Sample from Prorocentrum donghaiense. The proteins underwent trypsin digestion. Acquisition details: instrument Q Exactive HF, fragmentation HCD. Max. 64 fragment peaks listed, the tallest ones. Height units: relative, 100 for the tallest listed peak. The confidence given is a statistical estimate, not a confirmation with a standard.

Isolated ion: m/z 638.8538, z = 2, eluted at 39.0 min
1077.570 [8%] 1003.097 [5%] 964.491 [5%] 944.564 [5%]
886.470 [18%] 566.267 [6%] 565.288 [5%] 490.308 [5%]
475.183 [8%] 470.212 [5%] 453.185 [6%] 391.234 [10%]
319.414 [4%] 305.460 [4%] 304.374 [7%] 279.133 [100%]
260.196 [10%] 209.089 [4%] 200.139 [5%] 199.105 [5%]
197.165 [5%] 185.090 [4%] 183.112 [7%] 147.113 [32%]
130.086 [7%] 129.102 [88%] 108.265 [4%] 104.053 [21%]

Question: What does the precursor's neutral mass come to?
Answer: 1275.693 Da. Working: subtract the proton mass 1.00728 from the m/z, then multiply by 2.

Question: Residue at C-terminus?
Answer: K, lysine.

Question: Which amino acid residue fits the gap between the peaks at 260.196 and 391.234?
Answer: Spacing 131.038 -> methionine (M), residue mass 131.040.

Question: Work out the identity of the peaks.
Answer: {"129.102": "y1-H2O", "147.113": "y1", "104.053": "immonium M", "886.470": "b8", "260.196": "y2", "391.234": "y3", "475.183": "internal-IDDM", "1077.570": "y9", "130.086": "y1-NH3", "183.112": "b2-NH3", "964.491": "y8", "200.139": "b2", "490.308": "y4"}

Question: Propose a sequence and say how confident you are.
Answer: KAIDDMIVMLK
Match probability: 0.99

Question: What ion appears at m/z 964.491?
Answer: At m/z 964.491 the ion is y8, which denotes the last 8 residues (DDMIVMLK), charge 1+.

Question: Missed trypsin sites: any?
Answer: Missed sites: 1, after K1.